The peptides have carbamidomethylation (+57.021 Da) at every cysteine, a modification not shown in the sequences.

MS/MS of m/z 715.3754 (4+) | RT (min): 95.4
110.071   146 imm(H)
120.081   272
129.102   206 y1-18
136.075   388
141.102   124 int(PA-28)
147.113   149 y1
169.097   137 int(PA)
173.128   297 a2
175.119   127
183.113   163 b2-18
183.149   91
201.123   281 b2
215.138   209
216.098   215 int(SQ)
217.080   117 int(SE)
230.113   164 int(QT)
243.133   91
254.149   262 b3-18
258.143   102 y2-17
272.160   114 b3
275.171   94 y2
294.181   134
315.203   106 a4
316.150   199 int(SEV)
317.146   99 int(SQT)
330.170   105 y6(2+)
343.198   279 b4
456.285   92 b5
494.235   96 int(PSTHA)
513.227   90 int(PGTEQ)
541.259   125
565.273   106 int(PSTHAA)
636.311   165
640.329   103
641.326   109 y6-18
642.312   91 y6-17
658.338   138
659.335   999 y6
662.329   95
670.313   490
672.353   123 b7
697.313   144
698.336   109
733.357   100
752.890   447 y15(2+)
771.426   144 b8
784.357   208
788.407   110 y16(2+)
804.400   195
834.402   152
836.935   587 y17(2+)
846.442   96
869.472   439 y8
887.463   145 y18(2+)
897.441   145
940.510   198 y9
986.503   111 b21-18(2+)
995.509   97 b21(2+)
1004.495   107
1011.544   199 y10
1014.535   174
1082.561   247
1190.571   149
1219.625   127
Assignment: LSAAISEVVSQTPAPSTHAAAPLPGTEQK
Assignment confidence: firm
Next best: -
Modified residues: none; Calculated monoisotopic mass: 2857.4822 Da; Error: -3.4 ppm; Matched intensity: 63%; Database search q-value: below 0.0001; Protein match: Calpastatin (Cast, P51125); Protein's organism: Mus musculus; Neutral mass: 2857.472 Da; Residues the ladder does not order: L1-S2, S6-E7, V9-Q11, P15-A19, P22-L23, P24-E27

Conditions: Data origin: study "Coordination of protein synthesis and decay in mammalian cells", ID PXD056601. The sample was sourced from Mus musculus. Proteolysis: trypsin. Peptides were fragmented with HCD and the spectra were recorded on Orbitrap Exploris 480.